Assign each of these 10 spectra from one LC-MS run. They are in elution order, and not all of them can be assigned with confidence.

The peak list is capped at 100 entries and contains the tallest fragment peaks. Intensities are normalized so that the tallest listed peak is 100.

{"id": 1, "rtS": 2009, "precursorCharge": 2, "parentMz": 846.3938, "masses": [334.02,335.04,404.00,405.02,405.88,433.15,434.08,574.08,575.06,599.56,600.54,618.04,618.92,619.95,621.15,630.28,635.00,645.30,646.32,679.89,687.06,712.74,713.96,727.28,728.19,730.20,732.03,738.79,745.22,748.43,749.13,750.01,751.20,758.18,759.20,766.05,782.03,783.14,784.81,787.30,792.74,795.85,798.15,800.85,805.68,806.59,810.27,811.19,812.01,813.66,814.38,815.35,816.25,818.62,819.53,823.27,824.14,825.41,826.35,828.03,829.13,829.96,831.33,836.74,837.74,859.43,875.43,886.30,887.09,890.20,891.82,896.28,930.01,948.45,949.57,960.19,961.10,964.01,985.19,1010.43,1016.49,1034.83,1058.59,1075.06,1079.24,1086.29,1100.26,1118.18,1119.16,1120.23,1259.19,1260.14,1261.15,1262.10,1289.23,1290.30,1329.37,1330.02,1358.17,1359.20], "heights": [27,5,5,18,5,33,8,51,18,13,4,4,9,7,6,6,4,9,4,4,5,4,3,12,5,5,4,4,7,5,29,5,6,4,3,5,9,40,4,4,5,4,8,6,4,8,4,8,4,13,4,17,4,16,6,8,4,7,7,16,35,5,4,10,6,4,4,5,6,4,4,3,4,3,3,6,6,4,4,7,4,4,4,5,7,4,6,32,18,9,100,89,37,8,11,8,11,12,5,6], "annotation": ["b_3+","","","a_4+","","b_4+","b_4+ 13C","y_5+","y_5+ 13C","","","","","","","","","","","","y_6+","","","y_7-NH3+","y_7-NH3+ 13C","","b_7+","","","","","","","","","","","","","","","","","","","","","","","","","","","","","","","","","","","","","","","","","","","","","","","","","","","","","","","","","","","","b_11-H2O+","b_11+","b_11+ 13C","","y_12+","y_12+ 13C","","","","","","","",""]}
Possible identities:
#1 SM[Oxidation]VVPSDSEGLPSDQK	firm, 98%
Molecular formula: C69H114N18O29S
Monoisotopic mass: 1690.7720 Da
Bonds covered: 5 of 15
Neutral mass: 1690.773 Da
Order not shown by the fragments: S1-V3, P5-D7, S8-G10, P12-K16

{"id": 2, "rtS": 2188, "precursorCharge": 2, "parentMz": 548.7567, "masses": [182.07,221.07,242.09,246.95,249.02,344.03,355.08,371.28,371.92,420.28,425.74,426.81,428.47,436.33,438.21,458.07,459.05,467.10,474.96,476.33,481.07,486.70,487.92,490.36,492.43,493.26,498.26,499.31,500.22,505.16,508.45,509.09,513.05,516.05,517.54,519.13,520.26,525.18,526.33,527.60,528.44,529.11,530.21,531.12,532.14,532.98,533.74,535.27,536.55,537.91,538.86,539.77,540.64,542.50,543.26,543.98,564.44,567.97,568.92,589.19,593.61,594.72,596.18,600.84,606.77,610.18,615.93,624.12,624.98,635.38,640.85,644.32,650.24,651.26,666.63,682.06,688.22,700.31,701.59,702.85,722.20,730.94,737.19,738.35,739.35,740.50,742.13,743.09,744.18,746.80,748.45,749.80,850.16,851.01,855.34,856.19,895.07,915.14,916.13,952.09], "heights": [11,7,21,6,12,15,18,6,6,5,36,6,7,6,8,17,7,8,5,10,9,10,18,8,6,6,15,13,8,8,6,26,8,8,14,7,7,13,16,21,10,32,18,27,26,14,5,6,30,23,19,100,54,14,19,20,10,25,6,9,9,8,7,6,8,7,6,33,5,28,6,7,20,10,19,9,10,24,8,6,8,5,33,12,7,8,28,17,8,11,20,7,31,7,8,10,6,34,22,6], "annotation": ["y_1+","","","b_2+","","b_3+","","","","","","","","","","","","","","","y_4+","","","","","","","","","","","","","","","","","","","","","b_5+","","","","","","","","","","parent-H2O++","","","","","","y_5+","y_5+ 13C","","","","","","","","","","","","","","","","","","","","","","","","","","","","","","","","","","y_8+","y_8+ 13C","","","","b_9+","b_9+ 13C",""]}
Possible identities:
#1 FVPGQSNNAY	speculative, 30%
Neutral mass: 1095.499 Da

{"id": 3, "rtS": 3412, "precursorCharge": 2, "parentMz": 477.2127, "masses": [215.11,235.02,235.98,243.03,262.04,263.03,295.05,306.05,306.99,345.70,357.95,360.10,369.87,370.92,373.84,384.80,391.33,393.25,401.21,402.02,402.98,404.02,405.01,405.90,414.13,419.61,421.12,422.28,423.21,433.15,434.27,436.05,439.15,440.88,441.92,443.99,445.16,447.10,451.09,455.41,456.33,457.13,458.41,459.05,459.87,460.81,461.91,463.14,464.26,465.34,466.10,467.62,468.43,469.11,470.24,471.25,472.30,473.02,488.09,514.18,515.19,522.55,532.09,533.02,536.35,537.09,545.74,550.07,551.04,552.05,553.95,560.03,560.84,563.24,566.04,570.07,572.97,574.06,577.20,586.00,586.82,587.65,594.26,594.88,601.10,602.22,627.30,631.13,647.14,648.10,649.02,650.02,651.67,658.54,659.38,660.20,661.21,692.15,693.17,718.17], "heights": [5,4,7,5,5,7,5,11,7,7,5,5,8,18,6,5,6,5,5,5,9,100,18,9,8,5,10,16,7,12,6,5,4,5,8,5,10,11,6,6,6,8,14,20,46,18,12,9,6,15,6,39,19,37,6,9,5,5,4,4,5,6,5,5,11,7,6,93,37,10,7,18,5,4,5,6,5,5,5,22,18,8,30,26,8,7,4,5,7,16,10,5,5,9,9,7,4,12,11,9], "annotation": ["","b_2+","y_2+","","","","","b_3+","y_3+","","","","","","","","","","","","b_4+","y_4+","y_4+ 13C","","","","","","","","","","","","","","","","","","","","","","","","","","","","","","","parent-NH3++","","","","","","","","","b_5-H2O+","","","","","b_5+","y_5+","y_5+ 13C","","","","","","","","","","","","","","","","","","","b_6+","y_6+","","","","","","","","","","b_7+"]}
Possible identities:
#1 SFAPFPAGC[Carbamidomethyl]	good, 95%
Molecular formula: C44H60N10O12S
Monoisotopic mass: 952.4113 Da
Bonds covered: 6 of 8
Neutral mass: 952.411 Da
Order not shown by the fragments: S1-F2, G8-C9

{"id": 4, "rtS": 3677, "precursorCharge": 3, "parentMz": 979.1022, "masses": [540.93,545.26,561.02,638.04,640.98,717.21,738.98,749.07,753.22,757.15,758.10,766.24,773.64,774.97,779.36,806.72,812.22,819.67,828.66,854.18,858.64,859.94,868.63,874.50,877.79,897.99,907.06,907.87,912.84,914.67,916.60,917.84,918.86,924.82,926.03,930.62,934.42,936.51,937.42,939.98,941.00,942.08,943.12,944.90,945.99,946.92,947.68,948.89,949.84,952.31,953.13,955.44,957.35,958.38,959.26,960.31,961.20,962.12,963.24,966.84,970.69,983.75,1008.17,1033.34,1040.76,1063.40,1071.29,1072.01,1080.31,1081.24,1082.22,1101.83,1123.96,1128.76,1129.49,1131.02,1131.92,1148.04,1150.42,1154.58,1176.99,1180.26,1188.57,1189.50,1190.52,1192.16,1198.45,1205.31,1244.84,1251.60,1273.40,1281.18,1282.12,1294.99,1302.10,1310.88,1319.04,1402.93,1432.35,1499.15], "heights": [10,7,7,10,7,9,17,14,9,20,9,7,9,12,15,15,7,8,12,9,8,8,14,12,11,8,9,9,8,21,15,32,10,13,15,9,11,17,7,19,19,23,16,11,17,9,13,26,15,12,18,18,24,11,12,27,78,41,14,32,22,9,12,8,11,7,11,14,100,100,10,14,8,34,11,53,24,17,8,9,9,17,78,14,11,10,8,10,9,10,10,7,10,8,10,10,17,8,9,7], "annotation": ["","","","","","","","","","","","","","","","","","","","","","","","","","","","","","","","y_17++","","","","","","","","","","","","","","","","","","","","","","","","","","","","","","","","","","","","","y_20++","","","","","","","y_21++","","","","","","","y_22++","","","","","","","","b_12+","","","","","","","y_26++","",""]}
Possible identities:
#1 EGEGWDTPDNGDEVEVHYTGTLLDGTK isolated at M+1	fair, 70%
Neutral mass: 2934.285 Da (M+1 peak)

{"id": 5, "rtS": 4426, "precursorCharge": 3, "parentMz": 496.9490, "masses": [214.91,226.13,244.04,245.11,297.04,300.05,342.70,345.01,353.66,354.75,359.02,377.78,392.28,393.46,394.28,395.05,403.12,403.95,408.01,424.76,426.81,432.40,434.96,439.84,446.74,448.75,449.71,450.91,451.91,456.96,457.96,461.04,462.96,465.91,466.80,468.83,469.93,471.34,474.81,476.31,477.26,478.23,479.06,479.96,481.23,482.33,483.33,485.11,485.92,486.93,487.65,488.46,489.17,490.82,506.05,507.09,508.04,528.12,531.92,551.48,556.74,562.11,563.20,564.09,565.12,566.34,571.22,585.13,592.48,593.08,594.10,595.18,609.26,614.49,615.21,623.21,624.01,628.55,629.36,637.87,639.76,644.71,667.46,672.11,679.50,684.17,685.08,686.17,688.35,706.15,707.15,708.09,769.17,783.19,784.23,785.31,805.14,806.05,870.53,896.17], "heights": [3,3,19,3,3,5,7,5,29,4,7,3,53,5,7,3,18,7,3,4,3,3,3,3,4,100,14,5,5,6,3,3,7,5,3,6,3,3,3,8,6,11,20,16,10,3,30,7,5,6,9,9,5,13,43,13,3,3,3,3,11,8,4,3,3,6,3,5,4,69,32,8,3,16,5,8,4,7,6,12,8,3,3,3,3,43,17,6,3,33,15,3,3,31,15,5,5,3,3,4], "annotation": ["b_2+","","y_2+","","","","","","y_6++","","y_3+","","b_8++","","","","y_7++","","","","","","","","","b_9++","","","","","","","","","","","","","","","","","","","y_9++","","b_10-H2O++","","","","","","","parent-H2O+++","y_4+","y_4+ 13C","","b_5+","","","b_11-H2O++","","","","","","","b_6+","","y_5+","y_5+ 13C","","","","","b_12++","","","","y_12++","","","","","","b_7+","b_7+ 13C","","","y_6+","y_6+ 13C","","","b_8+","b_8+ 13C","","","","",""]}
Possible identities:
#1 ITEIAGVVLSFDPK	firm, 99%
Molecular formula: C69H113N15O21
Monoisotopic mass: 1487.8235 Da
Bonds covered: 9 of 13
Neutral mass: 1487.825 Da
Order not shown by the fragments: I1-T2, E3-A5, P13-K14

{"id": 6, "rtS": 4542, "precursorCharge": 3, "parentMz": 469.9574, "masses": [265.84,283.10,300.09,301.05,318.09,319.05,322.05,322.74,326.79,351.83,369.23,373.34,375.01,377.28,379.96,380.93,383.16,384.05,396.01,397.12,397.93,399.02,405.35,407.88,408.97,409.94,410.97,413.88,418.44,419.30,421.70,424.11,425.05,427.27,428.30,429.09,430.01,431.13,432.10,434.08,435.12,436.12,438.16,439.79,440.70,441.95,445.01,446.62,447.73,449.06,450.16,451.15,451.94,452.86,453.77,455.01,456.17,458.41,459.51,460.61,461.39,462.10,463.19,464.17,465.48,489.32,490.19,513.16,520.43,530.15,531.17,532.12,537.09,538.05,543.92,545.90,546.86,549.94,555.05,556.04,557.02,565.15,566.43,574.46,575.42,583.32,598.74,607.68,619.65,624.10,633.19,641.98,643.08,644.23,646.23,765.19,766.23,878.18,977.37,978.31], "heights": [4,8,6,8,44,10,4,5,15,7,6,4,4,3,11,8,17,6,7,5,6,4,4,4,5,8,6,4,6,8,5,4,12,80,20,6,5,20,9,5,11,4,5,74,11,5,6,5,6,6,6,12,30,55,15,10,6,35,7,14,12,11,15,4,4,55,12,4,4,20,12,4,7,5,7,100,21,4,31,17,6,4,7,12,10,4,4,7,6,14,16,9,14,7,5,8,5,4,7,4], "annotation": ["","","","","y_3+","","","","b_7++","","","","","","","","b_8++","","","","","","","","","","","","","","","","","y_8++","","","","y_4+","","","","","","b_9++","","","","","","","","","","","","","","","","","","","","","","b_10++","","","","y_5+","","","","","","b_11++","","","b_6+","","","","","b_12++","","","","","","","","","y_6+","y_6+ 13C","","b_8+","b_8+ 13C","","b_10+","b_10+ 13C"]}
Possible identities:
#1 PSLSGIPLLVLGNK	firm, 99%
Molecular formula: C65H114N16O18
Monoisotopic mass: 1406.8497 Da
Bonds covered: 7 of 13
Neutral mass: 1406.850 Da
Order not shown by the fragments: P1-I6, N13-K14

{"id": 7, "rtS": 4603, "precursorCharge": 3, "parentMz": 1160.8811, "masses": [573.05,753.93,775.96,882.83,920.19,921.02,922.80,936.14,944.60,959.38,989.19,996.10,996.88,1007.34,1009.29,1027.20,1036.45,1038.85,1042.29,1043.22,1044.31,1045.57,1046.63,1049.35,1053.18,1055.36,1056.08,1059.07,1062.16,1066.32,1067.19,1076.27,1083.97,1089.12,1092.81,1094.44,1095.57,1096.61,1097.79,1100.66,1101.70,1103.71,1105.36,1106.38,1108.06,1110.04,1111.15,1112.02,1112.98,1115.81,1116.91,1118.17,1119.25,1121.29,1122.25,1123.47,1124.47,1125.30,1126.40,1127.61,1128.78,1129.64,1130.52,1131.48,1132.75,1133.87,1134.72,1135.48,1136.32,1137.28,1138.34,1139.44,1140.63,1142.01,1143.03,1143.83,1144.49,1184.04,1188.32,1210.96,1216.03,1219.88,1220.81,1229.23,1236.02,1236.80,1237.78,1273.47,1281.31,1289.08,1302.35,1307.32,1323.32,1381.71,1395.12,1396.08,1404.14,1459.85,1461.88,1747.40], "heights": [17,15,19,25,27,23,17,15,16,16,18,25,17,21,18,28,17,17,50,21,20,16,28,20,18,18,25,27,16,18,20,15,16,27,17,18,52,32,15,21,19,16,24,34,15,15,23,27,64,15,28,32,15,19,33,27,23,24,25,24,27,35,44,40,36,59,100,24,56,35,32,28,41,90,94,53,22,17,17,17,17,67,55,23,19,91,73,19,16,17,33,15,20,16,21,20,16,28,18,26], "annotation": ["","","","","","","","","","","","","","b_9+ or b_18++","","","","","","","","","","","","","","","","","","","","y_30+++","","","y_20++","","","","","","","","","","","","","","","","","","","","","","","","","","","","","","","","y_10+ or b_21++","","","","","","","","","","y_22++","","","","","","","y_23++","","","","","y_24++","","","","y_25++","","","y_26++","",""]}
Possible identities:
#1 ITMSGAEWMPGQPRPPYLDGSAPGDYGFDPLR isolated at M+2	fair, 80%
Neutral mass: 3479.621 Da (M+2 peak)

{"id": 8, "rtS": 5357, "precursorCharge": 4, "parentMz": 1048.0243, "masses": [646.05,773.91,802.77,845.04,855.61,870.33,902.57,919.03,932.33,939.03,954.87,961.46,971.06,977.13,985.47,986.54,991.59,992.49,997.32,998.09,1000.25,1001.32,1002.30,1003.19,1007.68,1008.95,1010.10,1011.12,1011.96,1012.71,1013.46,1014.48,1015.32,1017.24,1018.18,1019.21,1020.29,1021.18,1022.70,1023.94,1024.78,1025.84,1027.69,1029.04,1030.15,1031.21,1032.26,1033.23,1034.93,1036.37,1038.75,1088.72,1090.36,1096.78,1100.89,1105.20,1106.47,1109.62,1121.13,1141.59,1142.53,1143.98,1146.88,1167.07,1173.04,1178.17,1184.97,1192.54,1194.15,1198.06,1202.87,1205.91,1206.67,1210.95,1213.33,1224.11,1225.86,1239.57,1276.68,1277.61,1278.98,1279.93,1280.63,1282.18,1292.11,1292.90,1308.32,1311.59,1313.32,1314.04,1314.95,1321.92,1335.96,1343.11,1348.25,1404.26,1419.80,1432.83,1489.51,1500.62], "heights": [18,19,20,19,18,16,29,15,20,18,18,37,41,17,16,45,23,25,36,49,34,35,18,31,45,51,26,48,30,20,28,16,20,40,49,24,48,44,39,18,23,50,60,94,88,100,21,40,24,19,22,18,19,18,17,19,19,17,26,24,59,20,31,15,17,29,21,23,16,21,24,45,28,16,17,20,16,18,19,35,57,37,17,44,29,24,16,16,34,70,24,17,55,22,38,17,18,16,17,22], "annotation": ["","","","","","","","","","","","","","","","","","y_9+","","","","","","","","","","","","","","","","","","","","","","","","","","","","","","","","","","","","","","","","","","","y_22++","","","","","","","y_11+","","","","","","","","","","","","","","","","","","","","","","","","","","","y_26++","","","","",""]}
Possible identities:
#1 VEINEASNNPQALLLEAVHSAGYYGALGNSLM[Oxidation]AQEATLGR isolated at M+1	fair, 80%
Neutral mass: 4188.068 Da (M+1 peak)

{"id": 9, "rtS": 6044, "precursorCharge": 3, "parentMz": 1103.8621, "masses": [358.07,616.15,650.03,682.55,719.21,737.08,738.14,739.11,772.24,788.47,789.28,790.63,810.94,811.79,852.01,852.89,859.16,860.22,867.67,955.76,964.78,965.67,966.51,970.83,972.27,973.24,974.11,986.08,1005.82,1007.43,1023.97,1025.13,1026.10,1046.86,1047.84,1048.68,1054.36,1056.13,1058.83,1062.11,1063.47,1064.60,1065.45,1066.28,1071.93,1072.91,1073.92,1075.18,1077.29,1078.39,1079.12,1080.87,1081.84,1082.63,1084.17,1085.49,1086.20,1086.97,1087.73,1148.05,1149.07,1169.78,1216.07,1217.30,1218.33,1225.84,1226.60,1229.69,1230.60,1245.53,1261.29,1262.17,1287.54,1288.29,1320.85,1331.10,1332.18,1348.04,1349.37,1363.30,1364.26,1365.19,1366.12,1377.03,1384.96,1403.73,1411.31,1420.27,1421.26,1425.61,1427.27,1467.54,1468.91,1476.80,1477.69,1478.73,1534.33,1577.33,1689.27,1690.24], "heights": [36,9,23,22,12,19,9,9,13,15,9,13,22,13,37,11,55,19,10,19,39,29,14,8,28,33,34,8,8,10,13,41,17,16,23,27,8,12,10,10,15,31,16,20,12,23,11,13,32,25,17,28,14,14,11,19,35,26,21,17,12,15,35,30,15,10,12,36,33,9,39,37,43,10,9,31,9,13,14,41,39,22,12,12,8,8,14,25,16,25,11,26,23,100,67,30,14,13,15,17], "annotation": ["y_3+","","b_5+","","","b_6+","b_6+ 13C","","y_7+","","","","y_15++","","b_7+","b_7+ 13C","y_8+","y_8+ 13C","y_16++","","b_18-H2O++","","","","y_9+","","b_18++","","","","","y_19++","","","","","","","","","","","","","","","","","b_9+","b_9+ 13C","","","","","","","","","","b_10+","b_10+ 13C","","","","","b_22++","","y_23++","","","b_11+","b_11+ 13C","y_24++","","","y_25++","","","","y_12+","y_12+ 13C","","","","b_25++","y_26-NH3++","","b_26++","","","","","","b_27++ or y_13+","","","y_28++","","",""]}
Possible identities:
#1 NQEDYSDPQALSDLLGSLFN[Deamidated]ELSTEAINPK	fair, 80%
Neutral mass: 3308.564 Da

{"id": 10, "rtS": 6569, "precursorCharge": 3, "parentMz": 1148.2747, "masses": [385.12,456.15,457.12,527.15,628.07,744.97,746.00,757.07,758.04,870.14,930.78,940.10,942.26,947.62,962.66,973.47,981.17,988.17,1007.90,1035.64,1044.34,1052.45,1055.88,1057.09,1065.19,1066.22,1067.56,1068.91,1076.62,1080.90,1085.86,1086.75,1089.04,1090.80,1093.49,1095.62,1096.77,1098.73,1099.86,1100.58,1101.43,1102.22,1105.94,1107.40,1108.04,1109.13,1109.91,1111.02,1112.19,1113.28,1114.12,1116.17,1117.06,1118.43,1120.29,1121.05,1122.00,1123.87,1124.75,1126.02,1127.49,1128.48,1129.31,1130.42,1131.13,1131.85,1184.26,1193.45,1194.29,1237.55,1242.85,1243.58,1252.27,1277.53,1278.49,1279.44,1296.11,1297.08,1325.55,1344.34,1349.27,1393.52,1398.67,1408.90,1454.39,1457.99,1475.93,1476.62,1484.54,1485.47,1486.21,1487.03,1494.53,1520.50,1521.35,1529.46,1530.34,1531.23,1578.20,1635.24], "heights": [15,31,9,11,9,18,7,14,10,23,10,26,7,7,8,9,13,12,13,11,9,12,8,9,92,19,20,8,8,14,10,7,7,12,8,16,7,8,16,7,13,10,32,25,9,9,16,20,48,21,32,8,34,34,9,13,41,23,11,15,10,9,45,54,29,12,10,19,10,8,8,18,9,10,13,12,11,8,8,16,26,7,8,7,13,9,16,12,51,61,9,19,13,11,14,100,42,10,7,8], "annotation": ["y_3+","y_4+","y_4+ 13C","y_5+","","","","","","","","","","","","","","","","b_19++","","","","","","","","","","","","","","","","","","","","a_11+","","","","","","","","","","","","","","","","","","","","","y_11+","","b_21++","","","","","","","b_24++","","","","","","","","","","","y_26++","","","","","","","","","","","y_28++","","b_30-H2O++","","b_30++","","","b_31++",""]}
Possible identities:
#1 AIEGVFQPGQTC[Carbamidomethyl]LIVEDLVTSGASVLETAAPLR isolated at M+1	good, 85%
Molecular formula: C151H249N39O50S
Monoisotopic mass: 3440.7861 Da
Bonds covered: 10 of 32
Neutral mass: 3441.802 Da (M+1 peak)
Order not shown by the fragments: A1-V5, F6-Q7, P8-V19, T20-S21, A23-S24, V25-T28, L32-R33

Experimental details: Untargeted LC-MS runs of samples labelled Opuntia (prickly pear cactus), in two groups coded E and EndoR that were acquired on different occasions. Digestion was done with trypsin. Peptides were fragmented with CID. Fragments were measured at unit resolution, so match them within 0.5 m/z.